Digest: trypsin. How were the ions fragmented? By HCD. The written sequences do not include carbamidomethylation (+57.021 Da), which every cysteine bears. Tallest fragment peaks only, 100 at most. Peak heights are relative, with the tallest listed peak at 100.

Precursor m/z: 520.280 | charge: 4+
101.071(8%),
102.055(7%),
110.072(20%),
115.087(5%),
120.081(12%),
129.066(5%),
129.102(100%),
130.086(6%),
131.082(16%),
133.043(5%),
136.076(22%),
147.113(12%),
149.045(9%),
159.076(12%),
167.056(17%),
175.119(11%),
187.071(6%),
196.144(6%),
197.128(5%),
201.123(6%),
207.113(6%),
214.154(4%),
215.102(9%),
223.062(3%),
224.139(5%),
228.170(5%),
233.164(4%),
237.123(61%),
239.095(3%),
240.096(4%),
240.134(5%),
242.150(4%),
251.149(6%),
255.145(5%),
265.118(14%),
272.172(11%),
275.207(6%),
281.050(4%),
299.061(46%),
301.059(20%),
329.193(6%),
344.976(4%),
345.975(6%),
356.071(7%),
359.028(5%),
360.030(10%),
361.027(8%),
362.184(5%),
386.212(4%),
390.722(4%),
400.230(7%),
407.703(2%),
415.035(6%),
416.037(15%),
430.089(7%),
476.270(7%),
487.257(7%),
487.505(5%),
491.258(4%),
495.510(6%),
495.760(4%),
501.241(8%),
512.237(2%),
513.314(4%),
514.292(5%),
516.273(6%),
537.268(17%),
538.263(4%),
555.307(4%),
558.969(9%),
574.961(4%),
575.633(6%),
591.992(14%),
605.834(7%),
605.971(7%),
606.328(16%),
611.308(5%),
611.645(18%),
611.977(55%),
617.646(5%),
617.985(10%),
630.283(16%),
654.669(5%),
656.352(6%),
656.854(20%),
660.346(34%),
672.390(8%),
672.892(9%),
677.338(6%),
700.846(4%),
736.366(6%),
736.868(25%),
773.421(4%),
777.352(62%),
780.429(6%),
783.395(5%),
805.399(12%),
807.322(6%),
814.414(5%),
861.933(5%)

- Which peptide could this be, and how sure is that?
    VKQLHCTGALRDGQ[+0.9840]LAGPR (confident, 99%)

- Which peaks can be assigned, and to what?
  y18+++ = 660.346, y14++ = 736.868, y13++ = 656.854, immonium H = 110.072, y15+++ = 537.268, y12++ = 606.328, y15++ = 805.399, y1 = 175.119, y2 = 272.172, y17+++ iso1 = 617.985, immonium Q = 101.071, y4 = 400.230, y3 = 329.193, y18++++ = 495.510, y16++ = 861.933, immonium C(cam) = 133.043, y8 = 814.414, y17+++ = 617.646, y2-NH3 = 255.145, b2 = 228.170, b14++ = 783.395, y16+++ = 574.961, y18++++ iso1 = 495.760, y5 = 513.314, internal-GAL = 242.150, y8++ = 407.703